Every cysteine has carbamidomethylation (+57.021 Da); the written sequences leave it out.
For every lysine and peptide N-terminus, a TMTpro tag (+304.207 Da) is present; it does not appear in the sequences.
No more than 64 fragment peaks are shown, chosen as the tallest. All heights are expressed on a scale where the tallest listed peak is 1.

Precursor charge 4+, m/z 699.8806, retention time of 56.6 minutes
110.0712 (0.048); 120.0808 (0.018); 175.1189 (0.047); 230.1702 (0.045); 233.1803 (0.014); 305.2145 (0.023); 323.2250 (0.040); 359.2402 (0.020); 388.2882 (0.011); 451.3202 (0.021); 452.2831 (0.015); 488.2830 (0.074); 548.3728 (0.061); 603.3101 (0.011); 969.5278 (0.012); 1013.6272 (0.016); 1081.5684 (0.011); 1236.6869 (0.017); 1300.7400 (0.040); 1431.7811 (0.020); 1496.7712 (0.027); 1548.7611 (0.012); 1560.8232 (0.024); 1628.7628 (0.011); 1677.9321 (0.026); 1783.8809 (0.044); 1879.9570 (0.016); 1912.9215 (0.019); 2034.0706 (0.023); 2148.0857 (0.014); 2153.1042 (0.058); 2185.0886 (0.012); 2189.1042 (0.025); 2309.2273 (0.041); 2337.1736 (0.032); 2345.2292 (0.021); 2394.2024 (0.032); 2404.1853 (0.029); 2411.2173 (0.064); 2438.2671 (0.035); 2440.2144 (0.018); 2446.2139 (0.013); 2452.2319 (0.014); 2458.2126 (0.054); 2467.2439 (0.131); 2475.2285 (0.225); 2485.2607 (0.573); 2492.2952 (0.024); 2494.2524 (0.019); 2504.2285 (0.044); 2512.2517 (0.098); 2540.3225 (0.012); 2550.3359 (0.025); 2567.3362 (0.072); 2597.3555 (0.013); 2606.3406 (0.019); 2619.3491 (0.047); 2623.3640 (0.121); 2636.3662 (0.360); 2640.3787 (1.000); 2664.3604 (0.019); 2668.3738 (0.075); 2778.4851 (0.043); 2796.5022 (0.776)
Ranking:
1. FKEGTEMENSKDELAR - 0.90
Modifications: only the fixed ones
Formula: C102[13C]21H201N25[15N]6O39S
Theoretical neutral mass: 2795.4945 Da
Precursor mass error: -0.4 ppm
Share of listed intensity explained: 26%
Observed mass: 2795.493 Da
Assigned peaks:
y1 175.1189
y3 359.2402
y4 488.2830
y5 603.3101
y8 1236.6869
y10 1496.7712
y13 1783.8809
y14 1912.9215
y15 2345.2292
b1 452.2831
b3 1013.6272
b6 1300.7400
b7 1431.7811
b8 1560.8232
b12 2309.2273
b13 2438.2671
prec 2796.5022
imm. F 120.0808
intact tag 305.2145

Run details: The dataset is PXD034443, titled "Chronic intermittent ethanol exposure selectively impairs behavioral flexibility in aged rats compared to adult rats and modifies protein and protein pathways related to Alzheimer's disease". Organism of origin: Rattus norvegicus. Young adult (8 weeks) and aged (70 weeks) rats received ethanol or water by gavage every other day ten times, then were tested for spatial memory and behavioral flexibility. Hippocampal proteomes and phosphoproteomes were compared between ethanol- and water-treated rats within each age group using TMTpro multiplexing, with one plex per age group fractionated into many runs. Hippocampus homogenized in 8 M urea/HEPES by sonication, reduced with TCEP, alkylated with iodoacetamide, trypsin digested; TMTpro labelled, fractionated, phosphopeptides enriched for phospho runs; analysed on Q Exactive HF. The sample: material: hippocampus; time: young adult (8 weeks old at start); tmt mix: ethanol gavage and water gavage rats; fraction: 2. Protease for the digest: trypsin. Instrument: Q Exactive HF.